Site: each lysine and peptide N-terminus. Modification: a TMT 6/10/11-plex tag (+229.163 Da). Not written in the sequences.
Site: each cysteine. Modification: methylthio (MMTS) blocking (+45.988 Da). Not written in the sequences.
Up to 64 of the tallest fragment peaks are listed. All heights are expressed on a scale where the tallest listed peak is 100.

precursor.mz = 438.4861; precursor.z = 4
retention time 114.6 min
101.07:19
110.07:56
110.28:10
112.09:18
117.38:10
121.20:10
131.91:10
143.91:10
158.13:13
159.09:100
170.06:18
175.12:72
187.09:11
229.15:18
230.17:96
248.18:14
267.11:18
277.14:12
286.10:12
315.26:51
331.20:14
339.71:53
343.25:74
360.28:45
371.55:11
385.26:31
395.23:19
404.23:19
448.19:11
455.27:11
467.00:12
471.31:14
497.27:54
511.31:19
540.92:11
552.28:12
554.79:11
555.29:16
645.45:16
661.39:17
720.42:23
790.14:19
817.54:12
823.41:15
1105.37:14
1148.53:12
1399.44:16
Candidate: IQGDDWEHRPLR
Confidence: 99%
Chemical formula: C74[13C]4H120N23[15N]O22
Calculated mass: 1749.9114 Da
Share of listed intensity explained: 66%
Cleavages seen: 8 of 11
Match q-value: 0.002
Residues the ladder does not order: G3-D4, H8-R9, P10-L11
Fragment matches:
- 101.07: immonium Q
- 110.07: immonium H
- 112.09: immonium R-NH3
- 159.09: immonium W
- 175.12: y1
- 230.17: tag ion
- 267.11: internal EH
- 315.26: a1
- 331.20: y5-NH3 2+
- 339.71: y5 2+
- 343.25: b1
- 385.26: y3
- 395.23: y6-H2O 2+
- 404.23: y6 2+
- 471.31: b2
- 497.27: y7 2+
- 511.31: b3-NH3
- 554.79: y8 2+
- 555.29: y8 2+ M+1
- 661.39: y5-NH3

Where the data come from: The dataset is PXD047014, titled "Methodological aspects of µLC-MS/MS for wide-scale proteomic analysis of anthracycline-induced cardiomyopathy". The biological source of the sample is Oryctolagus cuniculus. Experimental condition: strain: New Zealand White; material: left ventricular myocardium; tmt channels: daunorubicin-treated and saline control, 3 animals each. For digestion, trypsin was used. Tandem mass spectra were obtained on Q Exactive by means of HCD fragmentation.